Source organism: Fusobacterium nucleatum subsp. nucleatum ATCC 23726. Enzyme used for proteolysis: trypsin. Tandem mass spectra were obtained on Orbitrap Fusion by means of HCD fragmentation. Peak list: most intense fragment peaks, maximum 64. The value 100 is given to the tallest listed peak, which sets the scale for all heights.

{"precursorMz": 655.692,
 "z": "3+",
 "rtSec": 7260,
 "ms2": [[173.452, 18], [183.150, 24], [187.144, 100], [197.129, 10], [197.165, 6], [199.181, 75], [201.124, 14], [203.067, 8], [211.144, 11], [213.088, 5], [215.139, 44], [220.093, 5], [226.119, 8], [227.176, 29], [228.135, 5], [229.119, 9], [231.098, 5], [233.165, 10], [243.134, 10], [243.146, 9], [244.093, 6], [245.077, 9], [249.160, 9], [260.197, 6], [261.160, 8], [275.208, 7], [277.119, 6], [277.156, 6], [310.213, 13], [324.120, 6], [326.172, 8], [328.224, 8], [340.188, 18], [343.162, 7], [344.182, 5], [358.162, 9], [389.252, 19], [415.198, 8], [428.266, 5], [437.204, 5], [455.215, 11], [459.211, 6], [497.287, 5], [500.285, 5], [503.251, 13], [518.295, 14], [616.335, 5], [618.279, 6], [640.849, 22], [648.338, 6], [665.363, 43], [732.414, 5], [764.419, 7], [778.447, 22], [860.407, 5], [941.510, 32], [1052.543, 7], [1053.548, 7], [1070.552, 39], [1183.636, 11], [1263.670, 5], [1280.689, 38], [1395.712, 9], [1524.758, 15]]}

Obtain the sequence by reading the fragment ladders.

Precursor (3+) at m/z 655.692: neutral mass 1964.054 Da.

Series: y; read from: C-terminus; start: water plus a proton (19.018):
y2 275.208: +256.190 = a gap consistent with K + K
y3 389.252: +114.044 = N
y4 518.295: +129.043 = E
y5 665.363: +147.068 = F
y6 778.447: +113.084 = L/I
y7 941.510: +163.063 = Y
y8 1070.552: +129.042 = E
y9 1183.636: +113.084 = L/I
y10 1280.689: +97.053 = P
y11 1395.712: +115.023 = D
y12 1524.758: +129.046 = E
Difference between MH+ and the last y ion: 440.30 = a gap (residues unknown)

b series from the N-terminal end, starting value H+ (1.007):
b2 227.176: +226.169 = a gap consistent with L/I + L/I
b3 328.224: +101.048 = T

Given the precursor mass, the b ion at 328.224 and the y ion at 1524.758 break bonds that are 113.09 apart: L/I

Reading, N- to C-terminus: (226.169 Da)TLEDPLEYLFEN(256.190 Da) (unresolved stretches are given as masses). L stands for leucine or isoleucine, which have the same mass.

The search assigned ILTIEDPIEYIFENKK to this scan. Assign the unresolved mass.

Gap 226.169 -> IL (226.168)
Gap 256.190 -> KK (256.190)
The peptide's calculated mass is 1964.051 Da.

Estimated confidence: 99%
Matched peaks: internal-PI-CO at 183.150, internal-LT-CO at 187.144, internal-LT-H2O at 197.129, a2 at 199.181, internal-PI at 211.144, internal-DP at 213.088, internal-LT at 215.139, b2 at 227.176, internal-IF-CO at 233.165, internal-IE at 243.134, internal-NK at 243.146, internal-EN at 244.093, internal-ED at 245.077, internal-YI-CO at 249.160, internal-IF at 261.160, y2 at 275.208, internal-FE at 277.119, internal-YI at 277.156, b3-H2O at 310.213, internal-DPI at 326.172, b3 at 328.224, internal-PIE at 340.188, internal-TIE at 344.182, internal-IED at 358.162, y3 at 389.252, internal-IEDP at 455.215, internal-TIED at 459.211, y4-H2O at 500.285, internal-PIEY at 503.251, y4 at 518.295, internal-PIEYI at 616.335, y10++ at 640.849, y5-NH3 at 648.338, y5 at 665.363, b7-H2O at 764.419, y6 at 778.447, y7 at 941.510, y8-H2O at 1052.543, y8-H2O 13C at 1053.548, y8 at 1070.552, y9 at 1183.636, y10-NH3 at 1263.670, y10 at 1280.689, y11 at 1395.712, y12 at 1524.758